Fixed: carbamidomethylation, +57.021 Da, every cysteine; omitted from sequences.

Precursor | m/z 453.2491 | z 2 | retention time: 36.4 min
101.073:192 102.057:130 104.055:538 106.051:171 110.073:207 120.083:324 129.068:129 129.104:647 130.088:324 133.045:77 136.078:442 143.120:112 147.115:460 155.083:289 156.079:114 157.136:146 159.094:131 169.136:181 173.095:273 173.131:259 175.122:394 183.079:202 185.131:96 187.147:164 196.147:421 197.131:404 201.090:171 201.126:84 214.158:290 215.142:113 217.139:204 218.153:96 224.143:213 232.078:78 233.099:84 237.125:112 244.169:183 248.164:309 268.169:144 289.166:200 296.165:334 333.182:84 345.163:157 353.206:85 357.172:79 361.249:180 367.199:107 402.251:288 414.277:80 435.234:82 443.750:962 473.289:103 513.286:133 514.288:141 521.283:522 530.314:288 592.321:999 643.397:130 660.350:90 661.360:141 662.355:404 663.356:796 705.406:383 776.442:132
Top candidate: EALACLTK (99%)
Molecular formula: C38H68N10O13S; Monoisotopic mass: 904.4688 Da; Intensity explained: 35%; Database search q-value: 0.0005; Protein: Bifunctional purine biosynthesis protein PurH (purH, A0AAW8RAF1); Location: 335-342; Observed mass: 904.484 Da
Fragment matches: 147.115 -> y1, 248.164 -> y2, 361.249 -> y3, 521.283 -> y4, 592.321 -> y5, 705.406 -> y6, 353.206 -> y6(2+), 776.442 -> y7, 201.090 -> b2, 129.104 -> y1-H2O, 130.088 -> y1-NH3, 183.079 -> b2-H2O, 296.165 -> b3-H2O, 367.199 -> b4-H2O, 102.057 -> a1, 173.095 -> a2, 345.163 -> LAC internal, 133.045 -> imm. C(cam)

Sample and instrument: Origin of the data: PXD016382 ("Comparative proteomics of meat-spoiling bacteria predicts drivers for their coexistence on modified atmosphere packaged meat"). Experimental condition: material: bacterial cells; medium: meat simulation medium; time: exponential growth phase. Digested with trypsin. Fragment spectra were generated by HCD and measured on Q Exactive HF-X.